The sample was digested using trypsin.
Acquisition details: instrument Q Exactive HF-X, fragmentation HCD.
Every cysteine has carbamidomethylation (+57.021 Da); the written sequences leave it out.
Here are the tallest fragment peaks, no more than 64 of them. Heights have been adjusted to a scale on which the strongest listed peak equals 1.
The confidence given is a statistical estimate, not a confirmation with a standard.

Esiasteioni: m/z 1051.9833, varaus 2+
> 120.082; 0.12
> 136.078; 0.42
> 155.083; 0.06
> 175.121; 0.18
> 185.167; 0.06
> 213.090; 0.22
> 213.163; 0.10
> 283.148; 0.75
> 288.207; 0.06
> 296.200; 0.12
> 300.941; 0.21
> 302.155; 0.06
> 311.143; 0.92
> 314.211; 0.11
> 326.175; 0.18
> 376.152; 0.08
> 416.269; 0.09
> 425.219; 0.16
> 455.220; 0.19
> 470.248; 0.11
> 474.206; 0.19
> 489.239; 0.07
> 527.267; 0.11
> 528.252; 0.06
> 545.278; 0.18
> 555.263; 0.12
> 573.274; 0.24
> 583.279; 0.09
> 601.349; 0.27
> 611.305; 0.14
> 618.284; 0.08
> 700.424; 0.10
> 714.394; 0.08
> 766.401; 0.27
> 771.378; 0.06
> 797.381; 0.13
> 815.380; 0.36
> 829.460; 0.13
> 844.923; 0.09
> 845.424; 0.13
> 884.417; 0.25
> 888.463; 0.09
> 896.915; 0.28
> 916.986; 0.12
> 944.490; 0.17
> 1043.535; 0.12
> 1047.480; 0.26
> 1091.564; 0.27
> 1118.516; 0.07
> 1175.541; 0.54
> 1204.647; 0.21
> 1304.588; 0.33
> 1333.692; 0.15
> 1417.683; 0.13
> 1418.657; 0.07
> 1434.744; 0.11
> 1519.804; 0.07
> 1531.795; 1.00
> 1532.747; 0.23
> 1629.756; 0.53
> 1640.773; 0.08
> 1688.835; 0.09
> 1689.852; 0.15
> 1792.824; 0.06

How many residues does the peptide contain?
16 residues.

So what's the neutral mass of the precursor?
First m/z − 1.00728, then × 2: 2101.952 Da.

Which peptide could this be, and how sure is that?
YFYPDLEGAYSWWSYR (prob. 99%)

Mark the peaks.
imm F = 120.082 | imm Y = 136.078 | y1 = 175.121 | int(PD) = 213.090 | a2 = 283.148 | b2 = 311.143 | int(PDL) = 326.175 | int(YPD) = 376.152 | y3 = 425.219 | int(PDLE) = 455.220 | b3 = 474.206 | int(YPDL) = 489.239 | int(PDLEGA) = 583.279 | y4 = 611.305 | y5 = 797.381 | y13^2 = 815.380 | y6 = 884.417 | y14^2 = 896.915 | y7 = 1047.480 | y8 = 1118.516 | y9 = 1175.541 | y10 = 1304.588 | y11 = 1417.683 | y13 = 1629.756 | y14 = 1792.824
Probable second peptide in the scan: VGDGPFPTELFDEVGQQIR/2 at m/z 1052.54, with y2 = 288.207 | y3 = 416.269 | b6 = 573.274 | y5 = 601.349 | y6 = 700.424 | b8 = 771.378 | y7 = 829.460 | y8 = 944.490 | y9 = 1091.564 | y10 = 1204.647 | y11 = 1333.692 | y12 = 1434.744 | y13 = 1531.795